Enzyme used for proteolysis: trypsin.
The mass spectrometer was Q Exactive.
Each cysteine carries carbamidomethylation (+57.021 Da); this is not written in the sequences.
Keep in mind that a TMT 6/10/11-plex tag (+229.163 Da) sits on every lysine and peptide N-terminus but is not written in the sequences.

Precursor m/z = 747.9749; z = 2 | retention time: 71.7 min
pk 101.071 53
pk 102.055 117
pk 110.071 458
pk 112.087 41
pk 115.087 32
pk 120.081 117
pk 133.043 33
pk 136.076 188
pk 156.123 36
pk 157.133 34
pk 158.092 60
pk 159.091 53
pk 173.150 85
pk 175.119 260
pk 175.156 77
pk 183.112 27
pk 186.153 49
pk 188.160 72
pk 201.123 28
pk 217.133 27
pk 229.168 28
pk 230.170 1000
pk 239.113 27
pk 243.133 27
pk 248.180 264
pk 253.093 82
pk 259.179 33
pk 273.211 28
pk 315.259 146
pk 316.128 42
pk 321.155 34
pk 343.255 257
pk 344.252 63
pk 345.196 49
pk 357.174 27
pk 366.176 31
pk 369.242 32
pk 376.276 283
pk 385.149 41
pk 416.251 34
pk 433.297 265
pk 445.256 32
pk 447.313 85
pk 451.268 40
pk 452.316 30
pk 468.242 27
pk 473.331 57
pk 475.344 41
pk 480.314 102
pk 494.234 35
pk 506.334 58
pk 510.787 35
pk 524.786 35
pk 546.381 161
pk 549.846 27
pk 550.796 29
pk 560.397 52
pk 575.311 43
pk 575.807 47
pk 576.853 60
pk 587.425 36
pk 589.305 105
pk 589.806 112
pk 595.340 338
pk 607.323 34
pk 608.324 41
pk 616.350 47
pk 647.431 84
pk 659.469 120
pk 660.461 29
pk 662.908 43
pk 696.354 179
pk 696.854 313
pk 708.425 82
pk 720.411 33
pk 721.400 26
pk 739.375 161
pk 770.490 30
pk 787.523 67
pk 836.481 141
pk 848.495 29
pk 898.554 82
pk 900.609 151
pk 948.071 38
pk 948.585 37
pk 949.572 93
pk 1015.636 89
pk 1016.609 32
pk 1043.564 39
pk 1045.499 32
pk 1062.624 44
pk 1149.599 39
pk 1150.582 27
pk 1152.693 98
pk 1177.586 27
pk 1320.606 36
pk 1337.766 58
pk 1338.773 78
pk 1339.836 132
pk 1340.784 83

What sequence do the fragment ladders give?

The precursor appears at m/z 747.9749 with charge 2+; its neutral mass is 1493.935 Da.

The y ladder begins at 19.018 (water plus a proton) and is read from the C-terminus:
y1 376.276: +357.258 = K(+229.16)
y2 433.297: +57.021 = G
y3 546.381: +113.084 = L/I
y4 659.469: +113.088 = L/I
y5 787.523: +128.054 = Q
y6 900.609: +113.086 = L/I
y7 1015.636: +115.027 = D
y8 1152.693: +137.057 = H
From the last y ion up to MH+: 342.25 = L/I with the terminal +229.16

The b-ion series, read from the N-terminus, with a start of 1.007 (one proton):
b1 343.255: +342.248 = L/I with the terminal +229.16
b2 480.314: +137.059 = H
b3 595.340: +115.026 = D
b4 708.425: +113.085 = L/I
b5 836.481: +128.056 = Q
b6 949.572: +113.091 = L/I
From the end of the b ladder to the whole peptide (MH+, less water): 527.36 = a gap that this step does not resolve

For the matched peptide, LHDLQLLGK, the calculated mass is 1493.934 Da. The mass differences alone cannot distinguish L from I.

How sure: near certain, 99%
Fragment ions:
| m/z | ion |
|---|---|
| 376.276 | y1 +K |
| 433.297 | y2 +G |
| 546.381 | y3 +L |
| 659.469 | y4 +L |
| 787.523 | y5 +Q |
| 900.609 | y6 +L |
| 1015.636 | y7 +D |
| 1152.693 | y8 +H |
| 576.853 | y8^2+ |
| 343.255 | b1 +L |
| 480.314 | b2 +H |
| 595.340 | b3 +D |
| 708.425 | b4 +L |
| 836.481 | b5 +Q |
| 949.572 | b6 +L |
| 770.490 | y5-NH3 |
| 315.259 | a1 |
| 452.316 | a2 |
| 366.176 | internal HDL |
| 494.234 | internal HDLQ |
| 101.071 | imm. Q |
| 110.071 | imm. H |
| 230.170 | cleaved tag |